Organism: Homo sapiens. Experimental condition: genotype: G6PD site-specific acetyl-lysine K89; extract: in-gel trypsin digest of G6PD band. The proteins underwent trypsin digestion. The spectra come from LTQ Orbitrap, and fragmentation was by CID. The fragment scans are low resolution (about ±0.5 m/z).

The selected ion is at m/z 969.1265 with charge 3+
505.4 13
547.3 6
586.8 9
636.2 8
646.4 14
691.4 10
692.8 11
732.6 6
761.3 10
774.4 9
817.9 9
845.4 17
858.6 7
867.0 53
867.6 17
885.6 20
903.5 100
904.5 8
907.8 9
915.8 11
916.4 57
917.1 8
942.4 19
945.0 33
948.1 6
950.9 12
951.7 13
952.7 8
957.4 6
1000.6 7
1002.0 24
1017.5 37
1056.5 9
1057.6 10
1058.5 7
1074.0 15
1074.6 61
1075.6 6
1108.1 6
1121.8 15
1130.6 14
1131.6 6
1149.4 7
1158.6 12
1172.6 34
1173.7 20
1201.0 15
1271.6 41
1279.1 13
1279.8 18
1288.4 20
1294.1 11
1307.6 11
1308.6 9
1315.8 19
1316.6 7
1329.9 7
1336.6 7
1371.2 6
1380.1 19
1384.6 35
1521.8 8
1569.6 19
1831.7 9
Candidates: {"C[+57.0215]ISE[+57.0215]VQANNVVLGQYVGNPDGEGEATK": "50%", "[+57.0215]-C[+57.0215]ISEVQANNVVLGQYVGNPDGEGEATK": "15%"}
Labelled peaks (best match): 505.4 y_5, 691.4 y_7, 903.5 y_9, 1017.5 y_10, 1074.6 y_11, 1336.6 y_13, 1521.8 y_15, 761.3 y_15(2+), 817.9 y_16(2+), 867.6 y_17(2+), 917.1 y_18(2+), 1130.6 y_22(2+), 547.3 b_4, 646.4 b_5, 774.4 b_6, 845.4 b_7, 1172.6 b_10, 1271.6 b_11, 1384.6 b_12, 1569.6 b_14, 867.0 b_15(2+), 1831.7 b_16, 916.4 b_16(2+), 945.0 b_17(2+), 1002.0 b_18(2+), 1108.1 b_20(2+), 1201.0 b_22(2+), 1294.1 b_24(2+), 1329.9 b_25(2+), 1380.1 b_26(2+), 885.6 y_9-H2O, 1000.6 y_10-NH3, 1121.8 y_22-H2O(2+), 942.4 b_8-NH3, 1371.2 b_26-H2O(2+), 1056.5 b_9-NH3 or y_11-H2O, 1057.6 y_11-NH3 or y_21-H2O(2+), 904.5 y_9+i, 1075.6 y_11+i